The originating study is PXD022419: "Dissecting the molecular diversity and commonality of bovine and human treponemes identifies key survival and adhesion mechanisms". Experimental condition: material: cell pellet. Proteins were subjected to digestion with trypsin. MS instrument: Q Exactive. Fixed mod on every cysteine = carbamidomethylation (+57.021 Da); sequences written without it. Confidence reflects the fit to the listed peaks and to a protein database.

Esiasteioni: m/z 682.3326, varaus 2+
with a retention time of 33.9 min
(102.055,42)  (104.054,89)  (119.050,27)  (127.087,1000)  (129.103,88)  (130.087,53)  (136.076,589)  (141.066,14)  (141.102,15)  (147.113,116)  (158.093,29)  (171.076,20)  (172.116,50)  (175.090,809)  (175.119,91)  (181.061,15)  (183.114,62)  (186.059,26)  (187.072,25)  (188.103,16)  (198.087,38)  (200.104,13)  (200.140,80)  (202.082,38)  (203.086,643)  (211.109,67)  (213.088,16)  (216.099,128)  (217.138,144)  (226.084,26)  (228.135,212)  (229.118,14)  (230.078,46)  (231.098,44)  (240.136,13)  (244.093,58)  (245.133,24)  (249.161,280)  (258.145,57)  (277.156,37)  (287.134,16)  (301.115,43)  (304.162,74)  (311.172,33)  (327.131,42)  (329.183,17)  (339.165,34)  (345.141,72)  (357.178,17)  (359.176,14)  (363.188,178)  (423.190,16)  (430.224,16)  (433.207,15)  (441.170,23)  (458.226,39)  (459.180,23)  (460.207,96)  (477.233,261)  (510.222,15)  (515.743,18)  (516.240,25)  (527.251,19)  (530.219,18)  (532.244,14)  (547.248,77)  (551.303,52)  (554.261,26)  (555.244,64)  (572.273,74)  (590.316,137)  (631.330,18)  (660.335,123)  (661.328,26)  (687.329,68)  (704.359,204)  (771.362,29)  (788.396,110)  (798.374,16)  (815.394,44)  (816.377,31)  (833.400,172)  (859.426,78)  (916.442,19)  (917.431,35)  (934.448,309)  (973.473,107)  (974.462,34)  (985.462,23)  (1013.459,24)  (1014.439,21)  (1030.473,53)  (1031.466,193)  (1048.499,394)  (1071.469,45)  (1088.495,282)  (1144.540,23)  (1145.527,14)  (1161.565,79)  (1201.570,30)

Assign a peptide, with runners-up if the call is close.
#1 AMINTENLNSEK: firm

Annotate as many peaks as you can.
{"immonium E": 102.055, "immonium M": 104.054, "y1-H2O": 129.103, "y1-NH3": 130.087, "y1": 147.113, "a2": 175.090, "int NT-CO": 188.103, "int NT-H2O": 198.087, "int IN-CO": 200.140, "int NS": 202.082, "b2": 203.086, "int TE-H2O": 213.088, "int NT": 216.099, "int MI-CO": 217.138, "int EN-H2O": 226.084, "int IN": 228.135, "int TE": 231.098, "int EN": 244.093, "int MI": 245.133, "y2-H2O": 258.145, "int INT-H2O": 311.172, "int NTE-H2O": 327.131, "int INT": 329.183, "int ENL-H2O": 339.165, "int NTE": 345.141, "int ENL": 357.178, "int MIN": 359.176, "y3": 363.188, "int INTE": 458.226, "y4-NH3": 460.207, "y4": 477.233, "y9-H2O^2+": 515.743, "y9-NH3^2+": 516.240, "y5": 590.316, "y6-NH3": 687.329, "y6": 704.359, "y7-H2O": 815.394, "y7-NH3": 816.377, "y7": 833.400, "y8-H2O": 916.442, "y8-NH3": 917.431, "y8": 934.448, "y9-H2O": 1030.473, "y9-NH3": 1031.466, "y9": 1048.499, "b10-NH3": 1071.469, "b10": 1088.495, "y10-NH3": 1144.540, "y10": 1161.565}
Probable second peptide in the scan: YLDNAQLNEER, 2+, precursor 682.83. Ions: y1 175.119, b2 277.156, y2 304.162, y3 433.207, y4 547.248, y5 660.335, y6 788.396, y7 859.426, y8 973.473